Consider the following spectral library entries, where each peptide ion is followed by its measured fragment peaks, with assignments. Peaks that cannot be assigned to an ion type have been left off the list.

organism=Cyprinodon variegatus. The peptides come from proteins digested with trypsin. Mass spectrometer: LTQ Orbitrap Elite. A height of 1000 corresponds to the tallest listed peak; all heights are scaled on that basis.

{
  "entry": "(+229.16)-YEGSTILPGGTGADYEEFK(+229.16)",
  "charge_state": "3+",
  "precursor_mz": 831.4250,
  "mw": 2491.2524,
  "data": [[1499.712, 119, "y12"], [1187.571, 98, "y8"], [1059.521, 76, "y6"], [993.549, 240, "b7"], [944.489, 194, "y5"], [880.460, 529, "b6"], [862.444, 62, "b6-H2O"], [852.469, 243, "a6"], [781.431, 190, "y4"], [767.378, 1000, "b5"], [749.366, 283, "b5-H2O"], [739.382, 427, "a5"], [666.329, 289, "b4"], [652.388, 256, "y3"], [648.317, 96, "b4-H2O"], [638.335, 78, "a4"], [579.297, 102, "b3"], [523.345, 292, "y2"], [522.276, 70, "b2"], [494.281, 53, "a2"], [393.235, 122, "b1"], [376.276, 273, "y1"], [313.152, 42, "int PGGT"], [230.170, 264, "cleaved tag"], [216.098, 47, "int GGT"], [212.103, 120, "int PGG"], [155.082, 123, "int PG"], [136.076, 113, "Imm-Y"]]
}
Posterior probability: 99%

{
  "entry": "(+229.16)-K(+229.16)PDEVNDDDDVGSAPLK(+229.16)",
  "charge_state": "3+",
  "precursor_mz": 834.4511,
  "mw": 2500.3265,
  "data": [[1601.767, 1000, "b10"], [1486.745, 430, "b9"], [1371.716, 326, "b8"], [801.503, 278, "y6"], [799.507, 736, "b3"], [744.481, 98, "y5"], [657.451, 161, "y4"], [628.848, 174, "b7 2+"], [586.414, 799, "y3"], [514.314, 87, "b5 2+"], [489.362, 140, "y2"], [464.781, 193, "b4 2+"], [376.276, 314, "y1"], [293.712, 87, "y3 2+"], [230.170, 546, "cleaved tag"]]
}
Posterior probability: 99%

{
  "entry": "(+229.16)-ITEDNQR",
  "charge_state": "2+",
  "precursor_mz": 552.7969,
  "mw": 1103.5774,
  "data": [[1104.585, 685, "precursor"], [802.413, 92, "b5"], [774.419, 79, "a5"], [762.338, 307, "y6"], [688.372, 605, "b4"], [670.360, 52, "b4-H2O"], [573.345, 222, "b3"], [545.349, 67, "a3"], [532.249, 198, "y4"], [515.219, 40, "y4-NH3"], [460.169, 64, "int TEDN"], [444.302, 178, "b2"], [417.221, 716, "y3"], [400.195, 155, "y3-NH3"], [346.126, 90, "int TED"], [343.255, 287, "b1"], [315.260, 236, "a1"], [303.178, 115, "y2"], [286.151, 124, "y2-NH3"], [230.171, 1000, "cleaved tag"], [175.119, 497, "y1"], [158.093, 151, "y1-NH3"], [112.087, 79, "Imm-R-NH3"], [102.055, 50, "Imm-E"]]
}
Posterior probability: 99%

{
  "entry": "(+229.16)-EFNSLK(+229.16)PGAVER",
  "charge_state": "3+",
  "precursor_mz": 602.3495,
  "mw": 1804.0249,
  "data": [[1805.031, 674, "precursor"], [1446.821, 226, "y11"], [1402.796, 83, "b9"], [1374.818, 167, "a9"], [1331.774, 183, "b8"], [1177.696, 520, "b6"], [1149.701, 263, "a6"], [820.440, 155, "b5"], [792.445, 91, "a5"], [707.356, 317, "b4"], [679.355, 67, "a4"], [628.341, 653, "y6"], [620.323, 190, "b3"], [611.313, 83, "y6-NH3"], [531.289, 92, "y5"], [506.281, 139, "b2"], [359.212, 318, "b1"], [331.218, 151, "a1"], [325.186, 93, "int PGAV"], [287.135, 74, "y2-NH3"], [230.170, 1000, "cleaved tag"], [226.119, 254, "int PGA"], [175.119, 608, "y1"], [158.093, 64, "y1-NH3"], [120.081, 78, "Imm-F"], [112.087, 64, "Imm-R-NH3"], [102.055, 48, "Imm-E"]]
}
Posterior probability: 99%